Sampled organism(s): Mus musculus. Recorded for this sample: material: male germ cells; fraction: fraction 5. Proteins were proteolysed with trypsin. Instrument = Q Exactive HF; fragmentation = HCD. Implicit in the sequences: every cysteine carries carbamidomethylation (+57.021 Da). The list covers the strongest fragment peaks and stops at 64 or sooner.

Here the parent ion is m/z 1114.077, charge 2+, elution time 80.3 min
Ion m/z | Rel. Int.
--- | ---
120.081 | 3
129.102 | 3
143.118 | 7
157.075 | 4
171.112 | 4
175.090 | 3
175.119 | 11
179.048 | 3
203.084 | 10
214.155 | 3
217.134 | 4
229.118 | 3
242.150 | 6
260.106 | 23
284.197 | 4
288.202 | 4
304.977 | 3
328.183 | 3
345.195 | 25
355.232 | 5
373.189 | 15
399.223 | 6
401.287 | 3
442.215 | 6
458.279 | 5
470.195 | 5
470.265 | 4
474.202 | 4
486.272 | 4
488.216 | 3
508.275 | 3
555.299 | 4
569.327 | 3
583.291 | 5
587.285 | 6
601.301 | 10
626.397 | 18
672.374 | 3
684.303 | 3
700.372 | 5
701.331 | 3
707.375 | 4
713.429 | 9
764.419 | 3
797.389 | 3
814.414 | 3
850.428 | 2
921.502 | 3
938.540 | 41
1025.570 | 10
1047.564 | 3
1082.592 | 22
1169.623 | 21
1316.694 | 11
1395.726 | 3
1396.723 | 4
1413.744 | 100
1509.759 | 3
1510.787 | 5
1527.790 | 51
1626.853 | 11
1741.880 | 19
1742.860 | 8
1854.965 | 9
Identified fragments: 120.081 [immonium F], 143.118 [int(GI-CO)], 171.112 [int(GI)], 175.090 [a2+], 175.119 [y1+], 203.084 [b2+], 214.155 [int(QL-CO)], 229.118 [int(LD)], 242.150 [int(QL)], 260.106 [b3+], 284.197 [int(GIL)], 288.202 [y2+], 328.183 [int(LDV)], 345.195 [a4+], 355.232 [int(QLI)], 373.189 [b4+], 399.223 [int(GILD)], 401.287 [y3+], 458.279 [a5+], 486.272 [b5+], 583.291 [b6-H2O+], 601.301 [b6+], 626.397 [y5+], 672.374 [a7+], 700.372 [b7+], 707.375 [y13++], 713.429 [y6+], 797.389 [b8-NH3+], 814.414 [b8+], 938.540 [y8+], 1025.570 [y9+], 1082.592 [y10+], 1169.623 [y11+], 1316.694 [y12+], 1395.726 [y13-H2O+], 1396.723 [y13-NH3+], 1413.744 [y13+], 1527.790 [y14+], 1626.853 [y15+], 1741.880 [y16+], 1854.965 [y17+]
Possible identities:
1) MAGILDVNPFSGSPQSPQLIR (0.99)
Calculated monoisotopic mass: 2226.1467 Da; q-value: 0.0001; Taxon: Mus musculus